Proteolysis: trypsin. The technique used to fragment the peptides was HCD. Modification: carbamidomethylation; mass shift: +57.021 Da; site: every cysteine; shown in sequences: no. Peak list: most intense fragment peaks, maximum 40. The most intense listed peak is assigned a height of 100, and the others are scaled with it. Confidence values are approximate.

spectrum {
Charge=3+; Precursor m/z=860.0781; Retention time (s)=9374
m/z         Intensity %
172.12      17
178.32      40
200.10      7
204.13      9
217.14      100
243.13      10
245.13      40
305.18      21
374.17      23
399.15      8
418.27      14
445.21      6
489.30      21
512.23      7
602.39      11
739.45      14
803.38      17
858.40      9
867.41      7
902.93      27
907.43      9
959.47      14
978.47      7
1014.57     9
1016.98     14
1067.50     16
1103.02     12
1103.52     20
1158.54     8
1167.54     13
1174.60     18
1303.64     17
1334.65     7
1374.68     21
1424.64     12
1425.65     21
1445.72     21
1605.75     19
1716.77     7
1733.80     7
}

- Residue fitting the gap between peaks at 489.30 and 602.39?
  Between the peaks lies a gap of 113.09, matching leucine or isoleucine (L/I), for which the residue mass is 113.08.

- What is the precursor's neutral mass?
  2577.212 Da, where the mass equals 3 times (m/z − 1.00728).

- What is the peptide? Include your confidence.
  1. MLEATDLAQCAAECFQHLALTGK 99%

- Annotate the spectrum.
  y_2 +GK 204.13
y_3 +T 305.18
y_4 +L 418.27
y_5 +A 489.30
y_6 +L 602.39
y_7 +H 739.45
y_9 +FQ 1014.57
y_10 +C 1174.60
y_11 +E 1303.64
y_12 +A 1374.68
y_13 +A 1445.72
y_14 +C 1605.75
y_14(2+) 803.38
y_15 +Q 1733.80
y_15(2+) 867.41
y_16(2+) +A 902.93
y_17(2+) +L 959.47
y_18(2+) +D 1016.98
y_19(2+) +T 1067.50
y_20(2+) +A 1103.02
y_21(2+) +E 1167.54
b_2 +ML 245.13
b_3 +E 374.17
b_4 +A 445.21
y_15-NH3 1716.77
y_15-H2O(2+) 858.40
y_21-H2O(2+) 1158.54
a_2 217.14
int(AQ) 200.10
int(LE) 243.13
y_20(2+) M+1 1103.52